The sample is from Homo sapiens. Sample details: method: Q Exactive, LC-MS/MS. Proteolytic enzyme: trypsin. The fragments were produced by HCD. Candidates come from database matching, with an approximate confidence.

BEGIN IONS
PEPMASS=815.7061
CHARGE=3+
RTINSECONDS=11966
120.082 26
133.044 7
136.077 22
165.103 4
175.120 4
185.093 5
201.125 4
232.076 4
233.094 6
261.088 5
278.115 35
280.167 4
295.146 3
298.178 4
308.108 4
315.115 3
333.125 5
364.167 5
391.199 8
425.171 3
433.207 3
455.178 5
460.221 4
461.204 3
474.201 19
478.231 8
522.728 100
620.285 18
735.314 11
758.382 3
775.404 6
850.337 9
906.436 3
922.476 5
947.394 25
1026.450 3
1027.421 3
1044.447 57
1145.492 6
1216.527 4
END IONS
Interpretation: YNLSPSIFFC[+57.0215]ATPPDDGN[+0.9840]LC[+57.0215]R
Match confidence: secure, 99%
Mods: carbamidomethylation on C10, deamidation on N18 and carbamidomethylation on C20
Chemical formula: C107H157N27O35S2
Calculated mass: 2444.0777 Da
Precursor mass error: +7.7 ppm
Backbone bonds with an ion: 13 of 20
From protein: Sorbitol dehydrogenase (SORD, Q00796)
Residues: 111-131
Precursor neutral mass: 2444.096 Da
Residues whose order the peaks leave open: Y1-N2, P5-I7, F9-C10, G17-C20
Fragment ions: 175.120 y1, 620.285 y5, 735.314 y6, 850.337 y7, 947.394 y8, 474.201 y8 2+, 1044.447 y9, 522.728 y9 2+, 1145.492 y10, 1216.527 y11, 278.115 b2, 391.199 b3, 478.231 b4, 775.404 b7, 922.476 b8, 1027.421 y9-NH3, 261.088 b2-NH3, 460.221 b4-H2O, 461.204 b4-NH3, 758.382 b7-NH3, 185.093 int. SP, 201.125 int. LS, 232.076 int. C[+57.0215]A, 280.167 int. LSP-H2O, 295.146 int. FF, 298.178 int. LSP, 308.108 int. FC[+57.0215], 315.115 int. C[+57.0215]AT-H2O, 333.125 int. C[+57.0215]AT, 425.171 int. PPDD, 455.178 int. FFC[+57.0215], 120.082 F immonium, 133.044 C(cam) immonium, 136.077 Y immonium